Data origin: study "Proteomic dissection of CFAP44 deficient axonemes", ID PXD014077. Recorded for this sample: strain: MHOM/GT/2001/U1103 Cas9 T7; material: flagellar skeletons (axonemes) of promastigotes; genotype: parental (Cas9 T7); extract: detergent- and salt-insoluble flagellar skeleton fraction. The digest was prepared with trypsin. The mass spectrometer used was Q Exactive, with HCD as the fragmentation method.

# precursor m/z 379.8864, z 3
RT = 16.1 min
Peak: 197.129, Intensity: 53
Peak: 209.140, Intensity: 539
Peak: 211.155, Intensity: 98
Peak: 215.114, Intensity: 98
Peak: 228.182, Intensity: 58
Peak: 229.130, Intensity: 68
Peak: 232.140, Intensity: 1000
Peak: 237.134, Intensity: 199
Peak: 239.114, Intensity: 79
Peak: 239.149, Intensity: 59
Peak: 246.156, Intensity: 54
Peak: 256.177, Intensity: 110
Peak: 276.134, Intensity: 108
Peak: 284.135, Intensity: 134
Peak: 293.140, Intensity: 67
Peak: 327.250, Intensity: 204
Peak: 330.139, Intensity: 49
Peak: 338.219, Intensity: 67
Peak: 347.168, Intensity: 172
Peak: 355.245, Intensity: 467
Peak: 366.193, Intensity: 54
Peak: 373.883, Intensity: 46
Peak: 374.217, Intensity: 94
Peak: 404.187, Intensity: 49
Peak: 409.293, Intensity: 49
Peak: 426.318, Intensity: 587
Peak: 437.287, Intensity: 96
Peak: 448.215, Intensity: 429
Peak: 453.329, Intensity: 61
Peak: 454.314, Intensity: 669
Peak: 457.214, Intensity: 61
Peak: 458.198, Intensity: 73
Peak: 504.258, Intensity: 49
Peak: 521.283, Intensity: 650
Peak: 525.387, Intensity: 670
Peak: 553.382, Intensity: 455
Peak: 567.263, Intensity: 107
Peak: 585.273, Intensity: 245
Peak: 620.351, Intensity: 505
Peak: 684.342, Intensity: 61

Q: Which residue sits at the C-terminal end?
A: The residue is arginine (R).

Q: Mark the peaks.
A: VH-CO internal (209.140); y2-NH3 (215.114); a2 (228.182); y2 (232.140); VH internal (237.134); HT internal (239.114); b2-NH3 (239.149); b2 (256.177); y5-H2O++ (284.135); y5++ (293.140); a3 (327.250); y3-NH3 (330.139); b3-NH3 (338.219); y3 (347.168); b3 (355.245); p-H2O+++ (373.883); a4 (426.318); b4-NH3 (437.287); y4 (448.215); b4 (454.314); a5 (525.387); b5 (553.382); y5-H2O (567.263); y5 (585.273); y6 (684.342)

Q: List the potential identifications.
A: RVVVVHTN[+0.9840]GR
Match confidence: 0.99